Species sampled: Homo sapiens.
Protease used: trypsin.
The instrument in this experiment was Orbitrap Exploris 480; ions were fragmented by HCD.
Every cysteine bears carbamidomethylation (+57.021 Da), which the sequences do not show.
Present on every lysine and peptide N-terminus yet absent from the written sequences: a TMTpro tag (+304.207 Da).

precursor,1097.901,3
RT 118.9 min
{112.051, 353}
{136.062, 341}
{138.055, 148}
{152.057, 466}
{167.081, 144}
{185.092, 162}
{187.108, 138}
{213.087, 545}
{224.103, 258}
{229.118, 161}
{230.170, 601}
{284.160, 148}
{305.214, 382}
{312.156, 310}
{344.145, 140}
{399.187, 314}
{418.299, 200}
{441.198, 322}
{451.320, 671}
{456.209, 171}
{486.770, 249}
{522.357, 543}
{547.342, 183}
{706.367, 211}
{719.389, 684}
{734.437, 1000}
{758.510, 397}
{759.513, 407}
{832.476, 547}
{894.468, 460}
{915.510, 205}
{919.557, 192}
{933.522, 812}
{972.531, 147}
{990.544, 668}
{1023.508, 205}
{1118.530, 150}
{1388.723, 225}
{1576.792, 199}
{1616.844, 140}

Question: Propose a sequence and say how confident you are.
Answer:
- LEGDLTGPSVDVEVPDVELECPDAK | near certain, 99%

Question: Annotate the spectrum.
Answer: 167.081 int(PS-H2O), 185.092 int(PS), 187.108 int(SV), 213.087 int(PD), 229.118 int(DL), 284.160 int(PSV), 305.214 intact tag, 312.156 int(VPD), 344.145 int(DVE), 399.187 int(PSVD), 418.299 b1, 441.198 int(EVPD), 451.320 y1, 522.357 y2, 547.342 b2, 719.389 b4, 734.437 y4, 832.476 b5, 894.468 y5, 915.510 b6-H2O, 933.522 b6, 972.531 b7-H2O, 990.544 b7, 1023.508 y6, 1388.723 b11, 1576.792 y11, 1616.844 b13

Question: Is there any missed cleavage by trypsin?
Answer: No site was missed.